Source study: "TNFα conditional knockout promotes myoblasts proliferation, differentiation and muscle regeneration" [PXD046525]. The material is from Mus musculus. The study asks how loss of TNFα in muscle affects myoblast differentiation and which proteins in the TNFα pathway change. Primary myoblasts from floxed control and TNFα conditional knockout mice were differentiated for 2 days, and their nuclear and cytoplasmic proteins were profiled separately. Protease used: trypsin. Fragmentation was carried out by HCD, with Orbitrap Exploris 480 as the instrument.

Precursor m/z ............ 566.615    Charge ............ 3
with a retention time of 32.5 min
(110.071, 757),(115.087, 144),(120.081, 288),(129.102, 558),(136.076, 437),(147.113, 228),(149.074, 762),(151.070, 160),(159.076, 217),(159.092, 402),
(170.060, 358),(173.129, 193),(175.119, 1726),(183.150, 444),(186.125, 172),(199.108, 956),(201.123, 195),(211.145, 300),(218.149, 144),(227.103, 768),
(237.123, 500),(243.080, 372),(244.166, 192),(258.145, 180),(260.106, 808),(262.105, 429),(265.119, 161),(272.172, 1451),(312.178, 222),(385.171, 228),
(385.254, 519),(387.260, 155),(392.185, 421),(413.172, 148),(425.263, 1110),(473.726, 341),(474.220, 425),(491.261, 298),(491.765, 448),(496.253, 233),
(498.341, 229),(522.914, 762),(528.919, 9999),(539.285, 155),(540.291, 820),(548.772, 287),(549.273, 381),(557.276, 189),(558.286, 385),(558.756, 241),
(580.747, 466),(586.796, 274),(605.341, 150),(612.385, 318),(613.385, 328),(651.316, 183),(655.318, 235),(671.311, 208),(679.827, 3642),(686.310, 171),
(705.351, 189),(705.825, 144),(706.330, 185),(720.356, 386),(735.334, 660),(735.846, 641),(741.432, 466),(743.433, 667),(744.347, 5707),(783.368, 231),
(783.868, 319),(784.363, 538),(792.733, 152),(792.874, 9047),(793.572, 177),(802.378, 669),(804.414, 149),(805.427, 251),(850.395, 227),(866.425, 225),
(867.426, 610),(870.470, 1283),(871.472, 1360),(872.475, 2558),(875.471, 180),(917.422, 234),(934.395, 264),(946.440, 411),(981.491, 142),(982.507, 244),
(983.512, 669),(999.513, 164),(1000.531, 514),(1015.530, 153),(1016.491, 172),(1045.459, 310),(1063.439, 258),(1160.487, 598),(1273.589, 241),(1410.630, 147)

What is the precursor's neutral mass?
In daltons, 1696.823, from (m/z − 1.00728) × 3.

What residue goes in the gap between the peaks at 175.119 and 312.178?
The observed gap, 137.059, agrees with the residue mass of histidine (H), 137.059.

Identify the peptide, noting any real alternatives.
1. IPEGERVDFDDIHR: almost certain

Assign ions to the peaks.
immonium H (110.07); immonium F (120.08); y1 (175.12); a2 (183.15); int. PE-CO (199.11); b2 (211.15); int. PE (227.10); y2 (312.18); y3 (425.26); y13(3+) (528.92); y4 (540.29); y9(2+) (586.80); y10(2+) (651.32); y5 (655.32); y11-NH3(2+) (671.31); y11(2+) (679.83); y12(2+) (744.35); y13-H2O(2+) (783.87); y13-H2O(2+) iso1 (784.36); y13(2+) (792.87); y8 (1016.49)
Further peaks fit a co-eluting peptide: MQEENIIPR/2 at m/z 565.29, with b2 (260.11); y2 (272.17); y3 (385.25); y4 (498.34); y5 (612.39); y6 (741.43); y7 (870.47)